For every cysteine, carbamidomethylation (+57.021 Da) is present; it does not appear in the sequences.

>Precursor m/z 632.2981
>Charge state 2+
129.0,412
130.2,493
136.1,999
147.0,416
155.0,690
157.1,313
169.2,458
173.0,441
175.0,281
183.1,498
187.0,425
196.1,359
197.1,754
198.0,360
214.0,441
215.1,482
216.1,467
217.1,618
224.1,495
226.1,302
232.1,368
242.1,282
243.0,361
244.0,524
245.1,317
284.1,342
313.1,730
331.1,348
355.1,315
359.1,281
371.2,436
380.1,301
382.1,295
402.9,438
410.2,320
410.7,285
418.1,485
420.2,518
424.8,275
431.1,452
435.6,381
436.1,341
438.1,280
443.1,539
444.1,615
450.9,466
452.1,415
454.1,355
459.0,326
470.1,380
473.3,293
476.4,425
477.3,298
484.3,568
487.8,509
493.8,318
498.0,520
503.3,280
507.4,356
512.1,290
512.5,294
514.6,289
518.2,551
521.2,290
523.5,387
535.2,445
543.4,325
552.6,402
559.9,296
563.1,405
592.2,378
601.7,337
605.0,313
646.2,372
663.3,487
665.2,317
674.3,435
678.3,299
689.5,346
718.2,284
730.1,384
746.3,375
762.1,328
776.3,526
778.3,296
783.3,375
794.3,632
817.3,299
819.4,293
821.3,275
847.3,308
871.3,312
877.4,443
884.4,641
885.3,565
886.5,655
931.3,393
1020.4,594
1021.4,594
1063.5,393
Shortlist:
#1 EAGETIENCIK	almost certain
Modifications: only the fixed ones; Formula: C51H86N14O21S; Monoisotopic mass: 1262.5813 Da; Mass error: +0.3 ppm; Cleavages seen: 7 of 10; Protein match: 8-oxo-dGTP diphosphatase (Tery_4056, Q10XF6); Species: Trichodesmium erythraeum; Neutral mass: 1262.582 Da; Residues the ladder does not order: E1-A2, G3-E4, C9-I10
Fragment ions:
y1: 147.0
y3: 420.2
y5: 663.3
y6: 776.3
y7: 877.4
y9: 1063.5
b7: 730.1
y2-H2O: 242.1
a2: 173.0
a4: 359.1

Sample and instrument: Organism of origin: Trichodesmium erythraeum IMS101. Recorded for this sample: strain: IMS101. Cleavage enzyme: trypsin. The spectra were recorded on Orbitrap Fusion. Fragment m/z values are accurate only to about 0.5.